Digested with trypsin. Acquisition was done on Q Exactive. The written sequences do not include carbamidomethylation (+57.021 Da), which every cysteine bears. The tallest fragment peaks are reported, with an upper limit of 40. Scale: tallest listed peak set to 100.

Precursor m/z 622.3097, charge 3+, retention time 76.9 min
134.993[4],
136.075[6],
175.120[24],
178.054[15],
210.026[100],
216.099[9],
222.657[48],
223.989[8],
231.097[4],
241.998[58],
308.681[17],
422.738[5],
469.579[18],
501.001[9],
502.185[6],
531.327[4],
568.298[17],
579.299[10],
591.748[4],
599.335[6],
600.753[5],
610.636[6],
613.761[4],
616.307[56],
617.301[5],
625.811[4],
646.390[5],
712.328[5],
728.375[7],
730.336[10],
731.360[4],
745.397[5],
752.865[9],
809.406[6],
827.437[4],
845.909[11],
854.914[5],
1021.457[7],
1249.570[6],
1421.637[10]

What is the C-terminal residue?
R, that is, arginine.

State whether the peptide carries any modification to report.
No modification to report.

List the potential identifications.
ETIDRDYQVEGDLRR - 99%

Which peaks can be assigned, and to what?
136.08 -> immonium Y; 175.12 -> y1; 222.66 -> y3(2+); 231.10 -> b2; 308.68 -> y5(2+); 422.74 -> y7(2+); 568.30 -> y9(2+); 579.30 -> y14(3+); 599.34 -> y5-NH3; 616.31 -> precursor-H2O(3+); 617.30 -> y10-NH3(2+); 625.81 -> y10(2+); 712.33 -> b6-H2O; 728.38 -> y6-NH3; 730.34 -> b6; 745.40 -> y6; 752.87 -> y12-NH3(2+); 809.41 -> y13-NH3(2+); 827.44 -> y7-NH3; 845.91 -> b14(2+); 1021.46 -> b8; 1249.57 -> b10; 1421.64 -> b12